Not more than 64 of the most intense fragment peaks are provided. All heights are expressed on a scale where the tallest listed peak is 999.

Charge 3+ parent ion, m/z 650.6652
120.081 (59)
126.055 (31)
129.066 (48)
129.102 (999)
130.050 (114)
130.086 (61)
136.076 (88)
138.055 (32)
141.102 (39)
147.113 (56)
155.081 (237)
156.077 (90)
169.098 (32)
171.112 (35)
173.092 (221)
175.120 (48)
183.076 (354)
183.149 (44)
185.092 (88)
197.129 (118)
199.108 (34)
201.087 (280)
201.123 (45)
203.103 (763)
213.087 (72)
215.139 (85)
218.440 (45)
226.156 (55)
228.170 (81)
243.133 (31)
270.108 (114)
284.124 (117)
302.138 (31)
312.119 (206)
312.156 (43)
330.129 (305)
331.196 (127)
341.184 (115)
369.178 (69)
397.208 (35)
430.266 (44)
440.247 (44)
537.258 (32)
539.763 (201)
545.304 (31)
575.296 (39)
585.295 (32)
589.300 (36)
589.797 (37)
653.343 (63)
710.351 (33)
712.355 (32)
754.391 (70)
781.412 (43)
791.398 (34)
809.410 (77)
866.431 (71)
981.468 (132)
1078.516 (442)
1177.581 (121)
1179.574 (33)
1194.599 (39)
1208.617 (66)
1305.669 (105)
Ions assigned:
- 203.10: y2+ +PS
- 331.20: y3+ +K
- 430.27: y4+ +V
- 754.39: y14++
- 201.09: b2+ +EA
- 330.13: b3+ +E
- 185.09: y2-H2O+
- 341.18: y7-H2O++
- 781.41: y8-NH3+
- 183.08: b2-H2O+
- 312.12: b3-H2O+
- 173.09: a2+
- 302.14: a3+
- 270.11: int GPD
- 312.16: int PDV
- 369.18: int VGPD
- 440.25: int PDVK
- 710.35: int PPERET
Candidate peptides:
- EAEIPPERETVGPDVKPS, 0.90
Chemical formula: C84H136N22O31 | Precursor error: -0.2 ppm | Matched intensity: 40% | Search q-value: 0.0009 | Measured neutral mass: 1948.974 Da | Specificity: one end was not made by the enzyme

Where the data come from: Sample details: material: conidial surface peptides (trypsin shaving); medium: potato dextrose agar. Peptides were generated by digestion with trypsin. Instrument for these spectra: Q Exactive HF.